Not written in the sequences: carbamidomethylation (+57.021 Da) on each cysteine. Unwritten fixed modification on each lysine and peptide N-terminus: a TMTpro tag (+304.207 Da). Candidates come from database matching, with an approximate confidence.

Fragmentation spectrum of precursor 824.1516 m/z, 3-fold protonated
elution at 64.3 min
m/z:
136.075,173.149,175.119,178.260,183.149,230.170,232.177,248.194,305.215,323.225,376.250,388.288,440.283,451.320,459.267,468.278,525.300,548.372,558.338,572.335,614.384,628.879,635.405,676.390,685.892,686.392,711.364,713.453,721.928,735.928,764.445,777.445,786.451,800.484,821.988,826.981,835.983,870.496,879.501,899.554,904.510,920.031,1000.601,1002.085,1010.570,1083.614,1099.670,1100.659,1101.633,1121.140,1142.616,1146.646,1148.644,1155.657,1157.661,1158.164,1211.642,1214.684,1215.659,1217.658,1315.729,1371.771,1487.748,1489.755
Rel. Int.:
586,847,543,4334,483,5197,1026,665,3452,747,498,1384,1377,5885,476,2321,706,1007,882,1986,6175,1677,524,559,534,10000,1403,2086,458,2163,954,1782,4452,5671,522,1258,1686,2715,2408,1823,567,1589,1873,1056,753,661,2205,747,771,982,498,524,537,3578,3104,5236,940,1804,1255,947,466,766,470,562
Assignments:
ion	m/z
Imm-Y	136.075
tag ion	305.215
a1	440.283
y1	451.320
b1	468.278
b2	525.300
b5++	572.335
y2	614.384
b6++	628.879
int(GGEK)	676.390
b7++	686.392
b4	711.364
y3	713.453
b8++	735.928
b9-H2O++	777.445
b9++	786.451
y4	800.484
b10-H2O++	826.981
b10++	835.983
b11-H2O++	870.496
b11++	879.501
y5	899.554
b12-H2O++	920.031
y6	1000.601
y13++	1002.085
b13++	1010.570
y7	1099.670
b7	1371.771
Sequence: YGGEKIDVTVSVYK
Reliability: very strong
Modified residues: only the fixed ones | Molecular formula: C95[13C]21H187N19[15N]6O32 | Intensity explained: 61% | Backbone bonds with an ion: 12 of 13 | Precursor neutral mass: 2469.433 Da

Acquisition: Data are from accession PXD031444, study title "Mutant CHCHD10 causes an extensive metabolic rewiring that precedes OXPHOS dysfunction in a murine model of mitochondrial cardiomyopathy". Species sampled: Mus musculus. Proteolysis was carried out with trypsin. Instrument = Orbitrap Fusion Lumos; fragmentation = HCD.